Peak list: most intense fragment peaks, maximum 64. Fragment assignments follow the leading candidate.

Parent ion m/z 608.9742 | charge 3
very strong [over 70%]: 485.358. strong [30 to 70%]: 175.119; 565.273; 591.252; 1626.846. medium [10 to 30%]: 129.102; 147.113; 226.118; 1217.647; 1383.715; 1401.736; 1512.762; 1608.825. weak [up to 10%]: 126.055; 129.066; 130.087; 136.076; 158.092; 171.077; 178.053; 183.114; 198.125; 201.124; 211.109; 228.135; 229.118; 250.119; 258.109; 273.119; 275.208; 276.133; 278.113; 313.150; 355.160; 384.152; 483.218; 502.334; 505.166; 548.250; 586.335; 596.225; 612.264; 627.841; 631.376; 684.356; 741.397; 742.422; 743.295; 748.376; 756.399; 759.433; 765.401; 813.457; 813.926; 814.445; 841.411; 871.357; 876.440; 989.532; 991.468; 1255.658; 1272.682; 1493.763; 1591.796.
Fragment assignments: 129.102 [y1-H2O], 130.087 [y1-NH3], 147.113 [y1], 171.077 [a2], 275.208 [y2], 278.113 [b3-H2O], 313.150 [SPQ internal], 355.160 [PQE internal], 483.218 [PQEQ internal], 502.334 [y4], 612.264 [PQEQE internal], 627.841 [y10-H2O++], 631.376 [y5], 756.399 [y12-H2O++], 759.433 [y6], 765.401 [y12++], 813.926 [y13++], 1255.658 [y10-NH3], 1272.682 [y10], 1383.715 [y11-H2O], 1401.736 [y11], 1512.762 [y12-NH3], 1608.825 [y13-H2O], 1626.846 [y13]
First choice: (-17.03)-QSPQEQEQKQENLKK
Certainty: 0.99
Formula: C76H125N23O29
Intensity explained: 35%
Cleavages seen: 9 of 14
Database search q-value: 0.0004
From protein: High-affinity glutamine permease (GNP1, P48813)
Measured neutral mass: 1823.901 Da
Stretches of unproven order: Q1-S2, Q6-K9, N12-L13

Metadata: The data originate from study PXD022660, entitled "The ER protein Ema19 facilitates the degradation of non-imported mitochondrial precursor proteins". Species listed for the study: Chlamydomonas reinhardtii and Saccharomyces cerevisiae. Experimental condition: material: cell lysate; medium: full medium with 2% glucose; extract: GFP-Trap co-immunoprecipitation, on-bead tryptic digest. Proteolytic enzyme: trypsin. The mass spectrometer used for acquisition was Q Exactive HF. The software merged each recognised isotope cluster into one peak at charge 1.